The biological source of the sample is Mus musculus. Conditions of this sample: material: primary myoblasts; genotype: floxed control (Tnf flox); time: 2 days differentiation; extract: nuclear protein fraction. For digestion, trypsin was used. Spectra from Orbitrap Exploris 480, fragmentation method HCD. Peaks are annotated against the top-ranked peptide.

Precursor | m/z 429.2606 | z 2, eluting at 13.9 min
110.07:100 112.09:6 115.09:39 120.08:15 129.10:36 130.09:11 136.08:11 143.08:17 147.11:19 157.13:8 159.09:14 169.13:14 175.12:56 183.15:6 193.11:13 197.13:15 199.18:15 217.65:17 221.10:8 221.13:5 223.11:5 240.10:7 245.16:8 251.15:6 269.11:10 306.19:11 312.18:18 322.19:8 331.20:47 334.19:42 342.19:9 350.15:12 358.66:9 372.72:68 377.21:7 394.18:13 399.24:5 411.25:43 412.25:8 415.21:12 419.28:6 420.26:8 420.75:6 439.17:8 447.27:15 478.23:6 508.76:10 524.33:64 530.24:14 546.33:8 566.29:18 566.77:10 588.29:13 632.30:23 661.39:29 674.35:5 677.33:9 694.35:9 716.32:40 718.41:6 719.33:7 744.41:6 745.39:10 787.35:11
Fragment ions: 175.12 [y(1) +R] | 312.18 [y(2) +H] | 411.25 [y(3) +V] | 524.33 [y(4) +L] | 661.39 [y(5) +H] | 331.20 [y(5)^2+] | 718.41 [y(6) +G] | 197.13 [b(2) +[+26.0157]-LG] | 334.19 [b(3) +H] | 447.27 [b(4) +L] | 169.13 [a(2)] | 306.19 [a(3)] | 419.28 [a(4)] | 420.26 [precursor-H2O^2+] | 251.15 [HL internal] | 110.07 [imm. H] | 112.09 [imm. R-NH3]
Assignment: [+26.0157]-LGHLVHR
How sure: 0.75
Could also be: nothing close